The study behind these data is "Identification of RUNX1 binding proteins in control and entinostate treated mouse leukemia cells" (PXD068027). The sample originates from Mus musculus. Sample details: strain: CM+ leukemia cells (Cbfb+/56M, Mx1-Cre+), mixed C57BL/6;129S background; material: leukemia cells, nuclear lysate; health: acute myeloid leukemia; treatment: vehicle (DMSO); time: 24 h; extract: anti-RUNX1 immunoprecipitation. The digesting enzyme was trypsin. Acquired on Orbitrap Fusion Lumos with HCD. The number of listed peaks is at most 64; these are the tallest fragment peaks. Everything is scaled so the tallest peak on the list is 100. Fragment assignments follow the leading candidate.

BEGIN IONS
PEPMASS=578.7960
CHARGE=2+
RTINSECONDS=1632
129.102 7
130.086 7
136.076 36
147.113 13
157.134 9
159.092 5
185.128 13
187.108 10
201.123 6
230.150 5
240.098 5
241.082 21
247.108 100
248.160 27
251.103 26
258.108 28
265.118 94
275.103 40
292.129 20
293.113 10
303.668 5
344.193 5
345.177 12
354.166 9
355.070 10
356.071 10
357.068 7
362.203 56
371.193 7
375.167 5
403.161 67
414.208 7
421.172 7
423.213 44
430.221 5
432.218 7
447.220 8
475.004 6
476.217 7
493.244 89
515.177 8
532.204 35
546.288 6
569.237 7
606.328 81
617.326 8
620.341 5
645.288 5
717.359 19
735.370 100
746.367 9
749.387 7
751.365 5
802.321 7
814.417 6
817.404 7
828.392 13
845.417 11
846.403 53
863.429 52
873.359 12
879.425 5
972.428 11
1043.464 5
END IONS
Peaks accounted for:
ion	m/z
y1	147.113
y5	447.220
y6	546.288
y7	617.326
y8	746.367
y9	817.404
y1-H2O	129.102
y1-NH3	130.086
y2-NH3	187.108
b8-H2O	749.387
Best hit: EPLAEAVGGEGK
Estimated probability: 90%
Molecular formula: C49H81N13O19; Calculated monoisotopic mass: 1155.5772 Da; Intensity explained: 6%; Backbone bonds with an ion: 6 of 11; Protein match: PHD finger protein 3 (Phf3, B2RQG2); Position in protein: 1673-1684; Organism: Mus musculus; Measured neutral mass: 1155.577 Da; Order not fixed by the main ion series: E1-L3, G8-G11
Likely interfering peptide: EYQELMNTK (2+, m/z 578.27): y2 248.160, b2 293.113, y3 362.203, b3 421.172, y4 493.244, y5 606.328, y6 735.370, y7 863.429